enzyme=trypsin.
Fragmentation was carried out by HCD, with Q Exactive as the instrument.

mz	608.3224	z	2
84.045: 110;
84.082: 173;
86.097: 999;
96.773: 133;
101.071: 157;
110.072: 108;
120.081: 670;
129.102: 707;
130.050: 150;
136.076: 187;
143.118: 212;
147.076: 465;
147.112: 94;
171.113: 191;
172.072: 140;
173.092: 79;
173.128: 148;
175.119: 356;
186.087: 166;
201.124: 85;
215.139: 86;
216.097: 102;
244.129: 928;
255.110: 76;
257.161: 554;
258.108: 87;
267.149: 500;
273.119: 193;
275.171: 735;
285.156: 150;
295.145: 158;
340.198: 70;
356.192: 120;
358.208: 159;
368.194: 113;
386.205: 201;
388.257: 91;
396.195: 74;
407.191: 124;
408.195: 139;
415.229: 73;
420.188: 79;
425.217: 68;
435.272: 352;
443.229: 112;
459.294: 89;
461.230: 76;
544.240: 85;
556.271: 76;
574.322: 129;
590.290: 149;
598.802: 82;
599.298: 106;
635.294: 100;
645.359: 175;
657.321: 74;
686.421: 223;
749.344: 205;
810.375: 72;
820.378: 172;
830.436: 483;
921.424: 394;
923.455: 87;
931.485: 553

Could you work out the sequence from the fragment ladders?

Charge 2+ and m/z 608.3224 put the neutral mass of the precursor at 1214.630 Da.

y ladder as read from the C-terminus, with water plus a proton (19.018) as the base:
y1 147.076: +128.058 = Q
y2 275.171: +128.095 = K
y3 388.257: +113.086 = L/I
y4 459.294: +71.037 = A
y5 574.322: +115.028 = D
y6 645.359: +71.037 = A
y8 830.436: +185.077 = a gap, perhaps A + N, or G + Q
y9 931.485: +101.049 = T
From: last y ion; to: whole peptide (MH+); difference: 284.15 = a gap, perhaps Q + R

In the b series, reading runs from the N-terminus and begins at a proton (1.007):
b ion 172.072: +171.065 = a gap, perhaps G + N
b ion 285.156: +113.084 = L/I
b ion 386.205: +101.049 = T
b ion 443.229: +57.024 = G

Across the two ladders, b 443.229 to the complement of y 645.359: 128.06 = Q

From these steps alone: <171.065>LTGQADALKQ. Mass does not tell L from I, so L stands for either.

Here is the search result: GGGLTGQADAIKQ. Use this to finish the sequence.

The gap of 171.065 is GGG, calculated 171.064.
Its calculated mass is 1214.626 Da, and the precursor gives 1214.630.

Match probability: 0.99
Peaks accounted for: {"84.045": "imm. Q-NH3", "84.082": "imm. K-NH3", "86.097": "imm. L/I", "101.071": "imm. Q", "130.050": "y1-NH3+", "147.076": "y1+", "172.072": "b3+", "257.161": "y2-H2O+", "258.108": "ADA internal", "267.149": "b4-H2O+", "275.171": "y2+", "285.156": "b4+", "358.208": "a5+", "368.194": "b5-H2O+", "386.205": "b5+", "388.257": "y3+", "415.229": "a6+", "425.217": "b6-H2O+", "443.229": "b6+", "459.294": "y4+", "574.322": "y5+", "645.359": "y6+", "810.375": "b10-H2O+", "830.436": "y8+", "923.455": "b11-H2O+", "931.485": "y9+"}